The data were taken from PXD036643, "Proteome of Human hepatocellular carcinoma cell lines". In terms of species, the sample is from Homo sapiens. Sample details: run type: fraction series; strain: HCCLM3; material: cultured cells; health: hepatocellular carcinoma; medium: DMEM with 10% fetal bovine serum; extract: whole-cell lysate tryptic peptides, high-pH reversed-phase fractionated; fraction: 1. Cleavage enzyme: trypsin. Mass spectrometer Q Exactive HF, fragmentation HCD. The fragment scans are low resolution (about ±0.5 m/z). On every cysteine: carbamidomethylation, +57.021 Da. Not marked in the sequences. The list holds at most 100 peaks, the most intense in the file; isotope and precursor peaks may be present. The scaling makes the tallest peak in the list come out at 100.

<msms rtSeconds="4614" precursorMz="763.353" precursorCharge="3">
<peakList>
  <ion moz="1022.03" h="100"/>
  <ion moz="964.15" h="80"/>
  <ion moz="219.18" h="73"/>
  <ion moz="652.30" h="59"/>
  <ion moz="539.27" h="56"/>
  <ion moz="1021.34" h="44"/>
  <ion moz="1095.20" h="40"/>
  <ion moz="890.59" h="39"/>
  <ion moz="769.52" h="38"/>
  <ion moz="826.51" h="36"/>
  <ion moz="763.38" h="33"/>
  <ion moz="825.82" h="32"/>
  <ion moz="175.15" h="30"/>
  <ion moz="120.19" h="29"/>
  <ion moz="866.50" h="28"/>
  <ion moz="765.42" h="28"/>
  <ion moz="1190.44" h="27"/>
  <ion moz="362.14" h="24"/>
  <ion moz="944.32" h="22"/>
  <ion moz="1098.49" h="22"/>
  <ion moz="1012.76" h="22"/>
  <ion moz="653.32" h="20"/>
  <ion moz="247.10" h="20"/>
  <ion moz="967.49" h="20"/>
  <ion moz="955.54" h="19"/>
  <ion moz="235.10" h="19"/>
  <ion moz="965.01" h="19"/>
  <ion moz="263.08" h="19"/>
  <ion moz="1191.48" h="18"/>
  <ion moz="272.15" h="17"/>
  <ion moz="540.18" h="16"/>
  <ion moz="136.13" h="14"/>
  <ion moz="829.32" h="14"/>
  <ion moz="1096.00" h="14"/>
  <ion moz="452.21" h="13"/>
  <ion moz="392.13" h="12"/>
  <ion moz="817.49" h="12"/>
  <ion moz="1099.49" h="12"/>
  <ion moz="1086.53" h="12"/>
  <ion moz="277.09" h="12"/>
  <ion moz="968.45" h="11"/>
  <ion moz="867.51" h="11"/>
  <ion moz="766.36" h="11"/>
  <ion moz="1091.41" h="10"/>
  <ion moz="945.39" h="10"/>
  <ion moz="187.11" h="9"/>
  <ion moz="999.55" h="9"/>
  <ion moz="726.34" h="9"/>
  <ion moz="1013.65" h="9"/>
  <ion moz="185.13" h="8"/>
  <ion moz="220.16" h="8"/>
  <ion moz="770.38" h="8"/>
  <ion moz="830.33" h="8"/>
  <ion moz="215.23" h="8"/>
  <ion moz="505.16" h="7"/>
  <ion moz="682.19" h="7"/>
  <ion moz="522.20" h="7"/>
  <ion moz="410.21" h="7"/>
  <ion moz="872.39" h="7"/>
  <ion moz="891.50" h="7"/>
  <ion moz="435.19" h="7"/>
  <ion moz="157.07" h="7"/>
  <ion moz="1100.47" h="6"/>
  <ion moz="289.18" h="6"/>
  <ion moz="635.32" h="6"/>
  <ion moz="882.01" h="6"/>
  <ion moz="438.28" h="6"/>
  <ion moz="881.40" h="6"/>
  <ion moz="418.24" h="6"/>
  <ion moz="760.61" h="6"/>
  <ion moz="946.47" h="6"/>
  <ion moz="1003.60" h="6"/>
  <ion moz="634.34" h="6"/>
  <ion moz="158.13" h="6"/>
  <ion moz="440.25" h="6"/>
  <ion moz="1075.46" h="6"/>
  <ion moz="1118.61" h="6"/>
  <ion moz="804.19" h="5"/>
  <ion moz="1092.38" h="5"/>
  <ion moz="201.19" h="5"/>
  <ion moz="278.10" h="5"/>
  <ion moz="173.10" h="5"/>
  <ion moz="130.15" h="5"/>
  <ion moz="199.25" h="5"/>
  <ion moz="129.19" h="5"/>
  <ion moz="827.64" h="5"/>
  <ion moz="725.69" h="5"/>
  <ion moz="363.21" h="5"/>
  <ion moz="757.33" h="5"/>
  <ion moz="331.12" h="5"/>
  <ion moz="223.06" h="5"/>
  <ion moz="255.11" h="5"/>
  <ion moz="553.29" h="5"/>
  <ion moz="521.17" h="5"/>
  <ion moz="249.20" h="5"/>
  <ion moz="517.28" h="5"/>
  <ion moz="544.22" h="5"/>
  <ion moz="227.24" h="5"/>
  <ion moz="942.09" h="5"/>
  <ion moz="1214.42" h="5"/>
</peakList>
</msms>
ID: VFDFELSSQDMTTLLSYNR plus a sodium ion in place of a proton (+21.982 Da), site not determined
Match confidence: very likely, 90%
Precursor neutral mass: 2287.037 Da
Peak assignments: 120.19 imm(F), 136.13 imm(Y), 157.07 y1-H2O, 175.15 y1, 219.18 a2, 247.10 b2, 272.15 y2-NH3, 289.18 y2, 362.14 b3, 363.21 b3 13C, 435.19 y3-NH3, 452.21 y3, 521.17 y4-H2O, 522.20 y4-NH3, 539.27 y4, 540.18 y4 13C, 634.34 y5-H2O, 635.32 y5-NH3, 652.30 y5, 653.32 y5 13C, 682.19 y11^2+, 765.42 y6, 766.36 y6 13C, 769.52 y13^2+, 825.82 y14^2+, 866.50 y7, 867.51 y7 13C, 890.59 y15^2+, 964.15 y16^2+, 967.49 y8, 968.45 y8 13C, 1021.34 y17^2+, 1095.20 y18^2+, 1098.49 y9, 1099.49 y9 13C, 1190.44 b10, 1191.48 b10 13C